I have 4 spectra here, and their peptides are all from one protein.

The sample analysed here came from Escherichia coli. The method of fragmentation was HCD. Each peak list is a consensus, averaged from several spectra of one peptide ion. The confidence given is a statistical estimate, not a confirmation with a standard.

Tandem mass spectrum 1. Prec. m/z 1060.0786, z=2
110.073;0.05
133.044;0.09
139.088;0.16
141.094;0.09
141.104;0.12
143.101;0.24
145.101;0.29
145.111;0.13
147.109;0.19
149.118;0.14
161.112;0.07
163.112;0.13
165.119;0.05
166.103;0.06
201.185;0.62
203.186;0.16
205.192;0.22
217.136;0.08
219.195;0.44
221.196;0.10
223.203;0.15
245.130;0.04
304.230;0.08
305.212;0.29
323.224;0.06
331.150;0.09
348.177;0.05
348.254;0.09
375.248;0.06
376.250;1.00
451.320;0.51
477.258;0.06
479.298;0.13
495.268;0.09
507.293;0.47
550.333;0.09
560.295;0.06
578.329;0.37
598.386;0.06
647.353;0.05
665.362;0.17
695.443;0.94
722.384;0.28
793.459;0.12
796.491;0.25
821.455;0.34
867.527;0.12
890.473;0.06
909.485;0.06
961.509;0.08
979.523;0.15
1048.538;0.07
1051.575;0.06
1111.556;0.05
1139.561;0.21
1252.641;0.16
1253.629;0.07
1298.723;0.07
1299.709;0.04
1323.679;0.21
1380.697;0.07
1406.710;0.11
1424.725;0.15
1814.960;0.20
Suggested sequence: (itraq8)-AMASGVSAC(cam)LATPFK(itraq8)
ID confidence: secure, 99%
Ions assigned: 451.320 (y1), 598.386 (y2), 695.443 (y3), 796.491 (y4), 867.527 (y5), 1298.723 (y9), 376.250 (b1), 507.293 (b2), 578.329 (b3), 665.362 (b4), 722.384 (b5), 821.455 (b6), 979.523 (b8), 1139.561 (b9), 1252.641 (b10), 1323.679 (b11), 1424.725 (b12), 647.353 (b4-H2O), 890.473 (b7-H2O), 961.509 (b8-H2O), 1406.710 (b12-H2O), 348.254 (a1), 479.298 (a2), 550.333 (a3), 793.459 (a6), 1111.556 (a9), 1051.575 (p-NH3^2), 217.136 (int. PF-CO), 245.130 (int. PF), 133.044 (imm(C(cam))), 305.212 (whole tag), 1253.629 (b10 isotope), 1299.709 (y9 isotope)

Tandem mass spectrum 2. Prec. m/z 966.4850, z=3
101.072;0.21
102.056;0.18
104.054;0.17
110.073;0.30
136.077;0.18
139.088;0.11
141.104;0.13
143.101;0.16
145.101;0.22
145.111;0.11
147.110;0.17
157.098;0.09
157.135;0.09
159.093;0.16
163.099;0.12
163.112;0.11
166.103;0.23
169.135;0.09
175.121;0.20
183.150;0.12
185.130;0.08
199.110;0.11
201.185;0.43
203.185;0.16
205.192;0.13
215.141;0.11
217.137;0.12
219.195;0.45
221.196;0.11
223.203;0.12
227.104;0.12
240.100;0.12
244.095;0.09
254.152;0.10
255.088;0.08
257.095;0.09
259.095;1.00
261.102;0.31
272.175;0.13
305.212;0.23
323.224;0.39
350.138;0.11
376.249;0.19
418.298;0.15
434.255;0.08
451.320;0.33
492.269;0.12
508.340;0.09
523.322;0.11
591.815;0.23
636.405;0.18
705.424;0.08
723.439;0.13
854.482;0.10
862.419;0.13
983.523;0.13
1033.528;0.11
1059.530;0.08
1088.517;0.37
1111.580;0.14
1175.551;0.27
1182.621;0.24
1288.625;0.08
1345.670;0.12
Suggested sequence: (itraq8)-AFLSMEQAIADAGLSPEAYQNNPR
ID confidence: secure, 99%
Ions assigned: 175.121 (y1), 272.175 (y2), 862.419 (y7), 1088.517 (y9), 1175.551 (y10), 1288.625 (y11), 1345.670 (y12), 376.249 (b1), 523.322 (b2), 636.405 (b3), 723.439 (b4), 854.482 (b5), 983.523 (b6), 1111.580 (b7), 1182.621 (b8), 705.424 (b4-H2O), 244.095 (int. DAG), 101.072 (imm(Q)), 102.056 (imm(E)), 104.054 (imm(M)), 136.077 (imm(Y)), 305.212 (whole tag)

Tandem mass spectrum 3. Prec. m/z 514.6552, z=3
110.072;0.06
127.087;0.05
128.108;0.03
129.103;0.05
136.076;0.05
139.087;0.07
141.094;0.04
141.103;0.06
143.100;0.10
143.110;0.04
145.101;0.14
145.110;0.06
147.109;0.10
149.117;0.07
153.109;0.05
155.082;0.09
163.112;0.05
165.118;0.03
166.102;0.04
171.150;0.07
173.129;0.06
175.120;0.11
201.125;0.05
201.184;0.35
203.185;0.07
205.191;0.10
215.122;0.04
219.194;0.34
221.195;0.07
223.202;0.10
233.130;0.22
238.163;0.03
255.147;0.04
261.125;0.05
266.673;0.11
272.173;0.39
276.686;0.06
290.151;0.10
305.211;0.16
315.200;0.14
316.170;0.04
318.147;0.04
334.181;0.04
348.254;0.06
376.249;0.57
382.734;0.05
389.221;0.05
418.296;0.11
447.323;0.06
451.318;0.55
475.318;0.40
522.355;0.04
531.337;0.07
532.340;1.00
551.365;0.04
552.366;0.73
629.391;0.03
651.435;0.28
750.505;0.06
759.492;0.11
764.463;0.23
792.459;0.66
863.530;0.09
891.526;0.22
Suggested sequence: (itraq8)-AVGPYVVTK(itraq8)
ID confidence: secure, 99%
Ions assigned: 451.318 (y1), 552.366 (y2), 276.686 (y2^2), 651.435 (y3), 750.505 (y4), 376.249 (b1), 475.318 (b2), 532.340 (b3), 629.391 (b4), 792.459 (b5), 891.526 (b6), 348.254 (a1), 447.323 (a2), 764.463 (a5), 863.530 (a6), 127.087 (int. GP-CO), 155.082 (int. GP), 173.129 (int. VT-CO), 201.125 (int. VT), 233.130 (int. PY-CO), 261.125 (int. PY), 318.147 (int. GPY), 136.076 (imm(Y)), 305.211 (whole tag)

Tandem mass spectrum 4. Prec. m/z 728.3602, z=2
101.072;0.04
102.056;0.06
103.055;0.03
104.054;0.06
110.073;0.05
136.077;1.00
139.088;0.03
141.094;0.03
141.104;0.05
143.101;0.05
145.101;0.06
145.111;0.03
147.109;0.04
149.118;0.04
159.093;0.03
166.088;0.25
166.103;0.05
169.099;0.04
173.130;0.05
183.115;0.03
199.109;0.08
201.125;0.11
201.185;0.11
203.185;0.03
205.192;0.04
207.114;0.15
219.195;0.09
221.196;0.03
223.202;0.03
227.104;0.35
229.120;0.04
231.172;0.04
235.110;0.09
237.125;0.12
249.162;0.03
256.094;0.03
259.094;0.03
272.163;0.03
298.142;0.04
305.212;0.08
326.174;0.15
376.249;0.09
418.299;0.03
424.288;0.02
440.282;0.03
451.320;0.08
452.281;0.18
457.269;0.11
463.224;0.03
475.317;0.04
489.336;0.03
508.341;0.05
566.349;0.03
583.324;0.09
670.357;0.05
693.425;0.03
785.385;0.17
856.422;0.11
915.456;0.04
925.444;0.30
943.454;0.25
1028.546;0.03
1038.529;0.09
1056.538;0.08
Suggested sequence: (itraq8)-FMSDASIYAF
ID confidence: secure, 99%
Ions assigned: 166.088 (y1), 237.125 (y2), 452.281 (b1), 583.324 (b2), 670.357 (b3), 785.385 (b4), 856.422 (b5), 943.454 (b6), 1056.538 (b7), 925.444 (b6-H2O), 1038.529 (b7-H2O), 424.288 (a1), 915.456 (a6), 1028.546 (a7), 173.130 (int. SI-CO), 183.115 (int. SI-H2O), 201.125 (int. SI), 207.114 (int. YA-CO), 235.110 (int. YA), 272.163 (int. ASI), 104.054 (imm(M)), 136.077 (imm(Y)), 305.212 (whole tag)

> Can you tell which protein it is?
3-oxoacyl-[acyl-carrier-protein] synthase 1 (fabB, P0A953).

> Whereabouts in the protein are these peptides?
FMSDASIYAF (67-76), AFLSMEQAIADAGLSPEAYQNNPR (75-98), AVGPYVVTK (128-136), AMASGVSACLATPFK (137-151).

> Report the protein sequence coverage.
56 of 406 residues covered (14%).